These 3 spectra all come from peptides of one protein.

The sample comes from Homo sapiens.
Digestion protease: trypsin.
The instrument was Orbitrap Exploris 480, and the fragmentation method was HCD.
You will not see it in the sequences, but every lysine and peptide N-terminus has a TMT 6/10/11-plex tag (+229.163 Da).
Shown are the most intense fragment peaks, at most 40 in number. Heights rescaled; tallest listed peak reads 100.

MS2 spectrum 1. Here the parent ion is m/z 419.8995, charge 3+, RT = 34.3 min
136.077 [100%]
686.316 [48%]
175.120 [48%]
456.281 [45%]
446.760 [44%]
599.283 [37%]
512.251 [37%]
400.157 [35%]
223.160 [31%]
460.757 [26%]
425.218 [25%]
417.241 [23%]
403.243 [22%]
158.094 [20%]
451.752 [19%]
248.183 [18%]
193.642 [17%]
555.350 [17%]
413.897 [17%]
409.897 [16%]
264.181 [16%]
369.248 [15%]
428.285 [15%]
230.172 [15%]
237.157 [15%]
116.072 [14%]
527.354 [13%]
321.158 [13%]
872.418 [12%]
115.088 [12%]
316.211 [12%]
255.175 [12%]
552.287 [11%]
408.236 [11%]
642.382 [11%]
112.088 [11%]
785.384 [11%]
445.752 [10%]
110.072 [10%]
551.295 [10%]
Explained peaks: 175.120 y1 +R; 425.218 y3 +SY; 512.251 y4 +S; 599.283 y5 +S; 686.316 y6 +S; 785.384 y7 +V; 872.418 y8 +S; 193.642 b1++ +R; 237.157 b2++ +S; 417.241 b6++; 460.757 b7++ +S; 158.094 y1-NH3; 321.158 y2-NH3; 456.281 b2-NH3; 555.350 b3-NH3; 642.382 b4-NH3; 408.236 b6-H2O++; 451.752 b7-H2O++; 413.897 p-H2O+++; 112.088 immonium R-NH3; 136.077 immonium Y; 230.172 cleaved tag
Candidate: RSVSSSSYR
Chance of being right: 99%

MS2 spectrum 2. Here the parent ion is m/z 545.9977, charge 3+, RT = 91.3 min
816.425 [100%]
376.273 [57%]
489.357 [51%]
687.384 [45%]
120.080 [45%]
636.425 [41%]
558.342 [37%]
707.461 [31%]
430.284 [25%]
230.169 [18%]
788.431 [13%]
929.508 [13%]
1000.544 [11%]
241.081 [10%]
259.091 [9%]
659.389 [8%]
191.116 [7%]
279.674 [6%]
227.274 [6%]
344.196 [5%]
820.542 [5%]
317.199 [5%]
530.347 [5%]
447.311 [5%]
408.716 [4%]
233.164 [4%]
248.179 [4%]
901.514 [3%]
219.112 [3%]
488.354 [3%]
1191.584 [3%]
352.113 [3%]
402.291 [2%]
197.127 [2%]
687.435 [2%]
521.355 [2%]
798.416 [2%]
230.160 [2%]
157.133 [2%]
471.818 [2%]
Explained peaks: 376.273 y1 +K; 489.357 y2 +L; 636.425 y3 +F; 707.461 y4 +A; 820.542 y5 +I; 317.199 b1 +S; 430.284 b2 +L; 558.342 b3 +Q; 687.384 b4 +E; 816.425 b5 +E; 929.508 b6 +I; 1000.544 b7 +A; 798.416 b5-H2O; 402.291 a2; 530.347 a3; 659.389 a4; 788.431 a5; 901.514 a6; 191.116 int. AF-CO; 219.112 int. AF; 241.081 int. EE-H2O; 259.091 int. EE; 120.080 immonium F; 230.169 cleaved tag
Candidate: SLQEEIAFLK
Chance of being right: 99%

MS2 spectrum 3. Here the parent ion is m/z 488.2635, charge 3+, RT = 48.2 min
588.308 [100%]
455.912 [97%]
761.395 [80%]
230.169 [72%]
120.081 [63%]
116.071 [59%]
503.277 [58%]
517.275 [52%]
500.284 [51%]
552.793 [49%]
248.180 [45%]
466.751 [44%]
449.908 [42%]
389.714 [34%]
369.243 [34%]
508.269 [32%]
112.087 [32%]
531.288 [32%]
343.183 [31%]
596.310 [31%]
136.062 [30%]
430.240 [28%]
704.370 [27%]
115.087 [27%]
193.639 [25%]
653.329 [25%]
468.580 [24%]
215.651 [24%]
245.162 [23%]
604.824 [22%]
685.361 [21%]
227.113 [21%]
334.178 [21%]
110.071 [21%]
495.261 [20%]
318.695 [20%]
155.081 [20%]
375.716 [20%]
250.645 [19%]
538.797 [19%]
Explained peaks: 116.071 y1 +P; 430.240 y4 +ASR; 531.288 y5 +T; 588.308 y6 +G; 685.361 y7 +P; 343.183 y7++; 193.639 b1++ +R; 389.714 b5++; 466.751 b7++ +PG; 517.275 b8++ +T; 552.793 b9++ +A; 596.310 b10++ +S; 334.178 y7-H2O++; 500.284 b2-NH3; 250.645 b2-NH3++; 704.370 b4-NH3; 761.395 b5-NH3; 508.269 b8-H2O++; 155.081 int. GP; 112.087 immonium R-NH3; 120.081 immonium F; 230.169 cleaved tag
Candidate: RMFGGPGTASRP
Chance of being right: 99%

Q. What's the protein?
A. Vimentin (VIM, P08670).

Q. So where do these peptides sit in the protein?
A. RSVSSSSYR (4-12), RMFGGPGTASRP (13-24), SLQEEIAFLK (226-235).

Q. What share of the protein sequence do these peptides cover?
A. Covered: 31 of 466 residues = 7%.